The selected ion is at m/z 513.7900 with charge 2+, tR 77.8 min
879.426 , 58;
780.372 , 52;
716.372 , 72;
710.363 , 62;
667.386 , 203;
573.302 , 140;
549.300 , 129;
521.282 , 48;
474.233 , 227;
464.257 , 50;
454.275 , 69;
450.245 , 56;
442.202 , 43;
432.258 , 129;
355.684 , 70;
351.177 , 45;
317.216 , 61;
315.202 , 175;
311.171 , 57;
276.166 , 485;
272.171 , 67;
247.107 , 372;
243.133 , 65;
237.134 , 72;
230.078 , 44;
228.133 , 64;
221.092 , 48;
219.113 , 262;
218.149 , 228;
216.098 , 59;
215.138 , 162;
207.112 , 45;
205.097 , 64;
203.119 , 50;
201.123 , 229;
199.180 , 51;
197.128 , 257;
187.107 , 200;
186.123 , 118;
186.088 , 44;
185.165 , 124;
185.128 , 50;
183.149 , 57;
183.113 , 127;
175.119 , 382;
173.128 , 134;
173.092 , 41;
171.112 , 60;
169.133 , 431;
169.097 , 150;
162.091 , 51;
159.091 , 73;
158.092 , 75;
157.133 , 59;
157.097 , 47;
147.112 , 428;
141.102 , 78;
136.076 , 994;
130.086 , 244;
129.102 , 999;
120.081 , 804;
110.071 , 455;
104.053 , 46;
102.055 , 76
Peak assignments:
147.112: y1 +K
218.149: y2 +A
317.216: y3 +V
454.275: y4 +H
667.386: y6 +NV
247.107: b2 +[Delta:H(2)C(2)]-YG
474.233: b4 +LN
573.302: b5 +V
710.363: b6 +H
355.684: b6^2
129.102: y1-18
130.086: y1-17
201.123: y2-17
162.091: a1
219.113: a2
351.177: internal NVH
450.245: internal NVHV
464.257: internal LNVH
110.071: immonium H
136.076: immonium Y
Potential peptides:
1. [Delta:H(2)C(2)]-YGLNVHVAK: 75%
2. something unlisted: 25%
Precursor neutral mass: 1025.565 Da

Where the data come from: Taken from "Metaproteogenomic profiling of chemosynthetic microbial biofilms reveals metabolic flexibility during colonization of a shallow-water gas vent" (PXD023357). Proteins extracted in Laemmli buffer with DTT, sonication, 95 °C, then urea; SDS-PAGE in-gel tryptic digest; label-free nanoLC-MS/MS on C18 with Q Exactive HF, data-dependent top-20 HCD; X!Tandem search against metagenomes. Experimental condition: organism: microbial mat metagenome (Epsilon- and Gammaproteobacteria); material: filamentous microbial biofilm; setting: shallow-water marine gas vent, about 3 m depth; extract: total protein, Laemmli buffer and urea, in-gel trypsin digest; method: label-free nanoLC-MS/MS, C18, Q Exactive HF, data-dependent acquisition. The peptides result from digestion with trypsin.